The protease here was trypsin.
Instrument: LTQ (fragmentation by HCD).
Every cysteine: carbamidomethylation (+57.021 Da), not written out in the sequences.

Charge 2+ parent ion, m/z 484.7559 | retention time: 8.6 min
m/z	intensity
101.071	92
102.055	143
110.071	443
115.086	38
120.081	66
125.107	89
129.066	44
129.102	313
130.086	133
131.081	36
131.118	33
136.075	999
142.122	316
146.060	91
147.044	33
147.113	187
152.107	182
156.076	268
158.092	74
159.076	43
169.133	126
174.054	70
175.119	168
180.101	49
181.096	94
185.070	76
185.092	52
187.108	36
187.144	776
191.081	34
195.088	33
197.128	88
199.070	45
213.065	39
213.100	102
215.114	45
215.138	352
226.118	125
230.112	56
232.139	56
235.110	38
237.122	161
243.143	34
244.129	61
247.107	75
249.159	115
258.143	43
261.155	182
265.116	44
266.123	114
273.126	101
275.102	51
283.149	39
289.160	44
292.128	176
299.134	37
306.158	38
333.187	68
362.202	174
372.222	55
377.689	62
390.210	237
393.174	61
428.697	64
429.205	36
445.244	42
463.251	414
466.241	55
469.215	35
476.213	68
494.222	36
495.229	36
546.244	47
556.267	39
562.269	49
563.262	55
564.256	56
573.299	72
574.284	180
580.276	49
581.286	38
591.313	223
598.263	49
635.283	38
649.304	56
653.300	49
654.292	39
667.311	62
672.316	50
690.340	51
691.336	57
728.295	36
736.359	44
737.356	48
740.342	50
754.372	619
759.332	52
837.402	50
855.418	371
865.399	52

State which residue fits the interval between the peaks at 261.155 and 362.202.
The step is 101.047; threonine (T) has residue mass 101.048 and matches it.

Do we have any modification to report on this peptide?
No, there is none to report.

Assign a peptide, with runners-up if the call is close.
{"LTYQTTNK": "very high, 99%"}

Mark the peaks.
136.075 -> immonium Y, 187.144 -> a(2), 754.372 -> y(6), 463.251 -> y(4), 855.418 -> y(7), 215.138 -> b(2), 129.102 -> y(1)-H2O, 591.313 -> y(5), 147.113 -> y(1), 261.155 -> y(2), 574.284 -> y(5)-NH3, 292.128 -> int(YQ), 362.202 -> y(3), 237.122 -> int(TY-CO), 130.086 -> y(1)-NH3, 101.071 -> immonium Q, 197.128 -> b(2)-H2O, 247.107 -> int(TY-H2O), 573.299 -> y(5)-H2O, 377.689 -> y(6)(2+), 393.174 -> int(TYQ), 244.129 -> y(2)-NH3, 691.336 -> b(6)-NH3, 230.112 -> int(QT), 690.340 -> b(6)-H2O, 837.402 -> y(7)-H2O, 736.359 -> y(6)-H2O, 265.116 -> int(TY), 445.244 -> y(4)-H2O, 494.222 -> int(TYQT), 243.143 -> y(2)-H2O

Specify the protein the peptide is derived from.
Large ribosomal subunit protein eL34x (RPL34C, Q9LJW6), residues 30 to 37 (shared; other genes: 2).

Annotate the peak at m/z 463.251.
m/z: 463.251 | Ion: y(4) | Description: the last 4 residues (TTNK), charge 1+